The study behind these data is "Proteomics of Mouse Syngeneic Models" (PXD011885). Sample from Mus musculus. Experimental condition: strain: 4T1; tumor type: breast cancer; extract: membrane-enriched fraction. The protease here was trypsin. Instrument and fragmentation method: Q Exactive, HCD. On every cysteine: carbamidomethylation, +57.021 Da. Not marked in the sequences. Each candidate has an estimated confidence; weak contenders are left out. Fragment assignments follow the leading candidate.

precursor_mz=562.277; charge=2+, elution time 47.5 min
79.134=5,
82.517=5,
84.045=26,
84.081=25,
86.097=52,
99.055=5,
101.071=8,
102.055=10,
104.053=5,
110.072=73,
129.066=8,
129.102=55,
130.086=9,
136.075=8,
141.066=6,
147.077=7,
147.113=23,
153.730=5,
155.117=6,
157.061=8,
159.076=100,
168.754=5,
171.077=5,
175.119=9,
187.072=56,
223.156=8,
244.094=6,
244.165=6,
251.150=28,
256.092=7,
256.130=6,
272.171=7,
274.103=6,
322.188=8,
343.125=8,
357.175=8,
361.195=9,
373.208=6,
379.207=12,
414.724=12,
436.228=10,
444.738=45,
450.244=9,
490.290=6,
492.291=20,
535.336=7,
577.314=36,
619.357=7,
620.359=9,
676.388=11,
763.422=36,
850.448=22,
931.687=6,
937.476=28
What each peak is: {"147.113": "y1", "490.290": "y4", "577.314": "y5", "676.388": "y6", "763.422": "y7", "850.448": "y8", "937.476": "y9", "187.072": "b2", "274.103": "b3", "129.102": "y1-H2O", "130.086": "y1-NH3", "373.208": "y7-H2O++", "256.092": "b3-H2O", "343.125": "b4-H2O", "159.076": "a2", "84.045": "immonium E-H2O", "84.081": "immonium K-NH3", "86.097": "immonium L/I", "102.055": "immonium E"}
Putative peptide: DASSSVSTLEK
Confidence: firm
Molecular formula: C45H78N12O21; Theoretical neutral mass: 1122.5404 Da; Matched intensity: 57%; Bonds covered: 7 of 10; Order taken from the database: D1-A2, T8-E10